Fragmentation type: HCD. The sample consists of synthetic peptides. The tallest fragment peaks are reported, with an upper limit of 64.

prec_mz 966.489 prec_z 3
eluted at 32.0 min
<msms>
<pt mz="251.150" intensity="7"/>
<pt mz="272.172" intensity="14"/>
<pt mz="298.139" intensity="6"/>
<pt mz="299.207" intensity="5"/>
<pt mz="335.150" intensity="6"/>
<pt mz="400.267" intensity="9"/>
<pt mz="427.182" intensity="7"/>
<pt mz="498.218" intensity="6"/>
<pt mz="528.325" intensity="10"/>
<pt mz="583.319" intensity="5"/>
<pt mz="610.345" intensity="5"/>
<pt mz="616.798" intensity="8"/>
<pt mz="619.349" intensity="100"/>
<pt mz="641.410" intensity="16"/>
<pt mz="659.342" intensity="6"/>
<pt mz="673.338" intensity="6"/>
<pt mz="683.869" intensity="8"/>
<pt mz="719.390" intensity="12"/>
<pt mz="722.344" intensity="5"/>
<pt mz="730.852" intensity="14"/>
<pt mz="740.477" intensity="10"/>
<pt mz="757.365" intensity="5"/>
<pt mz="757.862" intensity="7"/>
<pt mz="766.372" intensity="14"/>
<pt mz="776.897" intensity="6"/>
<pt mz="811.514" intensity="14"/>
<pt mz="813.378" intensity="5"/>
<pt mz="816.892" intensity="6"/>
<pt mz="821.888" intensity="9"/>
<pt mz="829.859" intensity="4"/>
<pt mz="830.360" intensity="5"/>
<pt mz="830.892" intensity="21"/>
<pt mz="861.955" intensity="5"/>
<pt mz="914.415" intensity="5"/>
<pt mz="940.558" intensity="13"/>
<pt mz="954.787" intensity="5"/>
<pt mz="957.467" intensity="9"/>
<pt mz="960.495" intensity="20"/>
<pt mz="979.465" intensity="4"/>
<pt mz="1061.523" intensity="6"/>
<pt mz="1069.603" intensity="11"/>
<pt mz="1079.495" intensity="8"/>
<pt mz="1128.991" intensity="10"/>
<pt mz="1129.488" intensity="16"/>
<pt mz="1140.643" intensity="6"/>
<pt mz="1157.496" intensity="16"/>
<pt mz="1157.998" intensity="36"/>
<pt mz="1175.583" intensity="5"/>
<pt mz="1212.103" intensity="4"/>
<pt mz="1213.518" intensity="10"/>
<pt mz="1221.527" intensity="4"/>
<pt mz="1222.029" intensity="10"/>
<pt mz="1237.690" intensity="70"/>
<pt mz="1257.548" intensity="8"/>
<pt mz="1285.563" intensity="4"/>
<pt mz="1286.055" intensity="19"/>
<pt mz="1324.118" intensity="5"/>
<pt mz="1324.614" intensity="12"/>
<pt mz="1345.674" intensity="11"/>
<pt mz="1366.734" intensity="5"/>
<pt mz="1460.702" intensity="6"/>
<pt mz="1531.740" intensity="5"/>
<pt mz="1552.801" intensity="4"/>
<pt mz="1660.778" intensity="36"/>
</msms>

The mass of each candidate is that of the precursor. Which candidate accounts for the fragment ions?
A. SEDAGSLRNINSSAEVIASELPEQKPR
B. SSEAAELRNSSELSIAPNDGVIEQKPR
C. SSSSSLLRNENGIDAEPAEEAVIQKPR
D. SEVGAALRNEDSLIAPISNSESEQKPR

Option C: SSSSSLLRNENGIDAEPAEEAVIQKPR.

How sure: confident, 99%
What each peak is: y_2 (272.172), y_3 (400.267), y_4 (528.325), y_5 (641.410), y_6 (740.477), y_7 (811.514), y_8 (940.558), y_9 (1069.603), y_10 (1140.643), y_11 (1237.690), y_11 2+ (619.349), y_12 (1366.734), y_12 2+ (683.869), y_13 2+ (719.390), y_14 (1552.801), y_14 2+ (776.897), y_16 2+ (861.955), b_10 (1061.523), b_12 2+ (616.798), b_13 (1345.674), b_13 2+ (673.338), b_14 (1460.702), b_14 2+ (730.852), b_15 (1531.740), b_15 2+ (766.372), b_16 (1660.778), b_16 2+ (830.892), b_19 2+ (979.465), b_21 2+ (1079.495), y_11-H2O 2+ (610.345), b_14-NH3 2+ (722.344), b_15-H2O 2+ (757.365), b_15-NH3 2+ (757.862), b_16-H2O 2+ (821.888), parent-H2O 3+ (960.495), internal AEP (298.139), internal EPAE (427.182), internal PAEEA (498.218)